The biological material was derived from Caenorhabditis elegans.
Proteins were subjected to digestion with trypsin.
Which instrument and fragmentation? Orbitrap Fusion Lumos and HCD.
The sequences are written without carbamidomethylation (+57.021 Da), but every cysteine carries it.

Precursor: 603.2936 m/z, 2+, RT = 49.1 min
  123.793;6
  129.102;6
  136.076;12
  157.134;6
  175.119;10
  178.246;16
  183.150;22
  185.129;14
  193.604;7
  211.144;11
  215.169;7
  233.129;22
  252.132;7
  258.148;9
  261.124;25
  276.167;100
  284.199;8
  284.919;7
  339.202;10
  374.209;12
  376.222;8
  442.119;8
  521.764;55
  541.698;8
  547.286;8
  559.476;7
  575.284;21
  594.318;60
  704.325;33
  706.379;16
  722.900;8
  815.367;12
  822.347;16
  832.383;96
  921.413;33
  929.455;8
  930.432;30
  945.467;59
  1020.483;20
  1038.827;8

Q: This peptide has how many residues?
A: Its length is 10 residues.

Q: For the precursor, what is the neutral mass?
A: First m/z − 1.00728, then × 2: 1204.573 Da.

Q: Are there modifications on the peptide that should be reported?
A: Nope.

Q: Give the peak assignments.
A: 136.076 (imm(Y)) | 175.119 (y1) | 183.150 (int. PI-CO) | 211.144 (int. PI) | 233.129 (a2) | 261.124 (b2) | 276.167 (y2) | 339.202 (int. PIQ) | 374.209 (b3) | 521.764 (y9++) | 575.284 (y5) | 704.325 (y6) | 832.383 (y7) | 930.432 (b8) | 945.467 (y8)

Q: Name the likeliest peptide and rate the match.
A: YPIQESPDTR, probability 99%

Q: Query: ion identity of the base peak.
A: The signal at m/z 276.167 corresponds to y2, namely the last 2 residues (TR), charge 1+.

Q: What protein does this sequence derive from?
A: PID domain-containing protein (CELE_R148.5, H2KZA6), residues 36 to 45.

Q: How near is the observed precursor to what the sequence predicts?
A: Calculated m/z 603.2935 implies an error of +0.2 ppm.

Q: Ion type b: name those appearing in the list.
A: b2, b3 and b8.